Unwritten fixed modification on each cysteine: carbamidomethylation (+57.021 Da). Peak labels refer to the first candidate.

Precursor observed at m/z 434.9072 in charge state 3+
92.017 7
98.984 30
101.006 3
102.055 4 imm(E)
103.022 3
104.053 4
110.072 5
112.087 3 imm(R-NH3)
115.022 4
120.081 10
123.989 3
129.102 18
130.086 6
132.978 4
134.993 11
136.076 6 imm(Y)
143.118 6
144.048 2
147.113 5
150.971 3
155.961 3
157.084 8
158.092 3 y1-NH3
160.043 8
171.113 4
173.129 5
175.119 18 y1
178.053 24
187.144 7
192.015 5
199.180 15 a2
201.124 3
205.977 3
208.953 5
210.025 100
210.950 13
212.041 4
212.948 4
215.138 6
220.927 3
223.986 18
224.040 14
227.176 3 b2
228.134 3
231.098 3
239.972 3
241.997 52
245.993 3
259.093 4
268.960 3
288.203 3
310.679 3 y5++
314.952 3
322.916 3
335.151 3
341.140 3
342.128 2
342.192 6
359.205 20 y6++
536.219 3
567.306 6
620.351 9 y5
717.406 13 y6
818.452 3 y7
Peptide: LLEETPPYGKR, probability 99%
Modified residues: none
Molecular formula: C59H95N15O18
Theoretical neutral mass: 1301.6980 Da
Error: +1.4 ppm
Intensity explained: 17%
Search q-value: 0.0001
Protein match: Hpr1 (Hpr1, Q9VNI8)
Protein positions: 373-383
Species: Drosophila melanogaster
Measured neutral mass: 1301.700 Da

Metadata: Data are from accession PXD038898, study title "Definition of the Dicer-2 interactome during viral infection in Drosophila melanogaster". organism=Drosophila melanogaster. Recorded for this sample: material: whole adult flies; extract: anti-GFP immunoprecipitate. Proteins were proteolysed with trypsin. The peptides were measured on Q Exactive.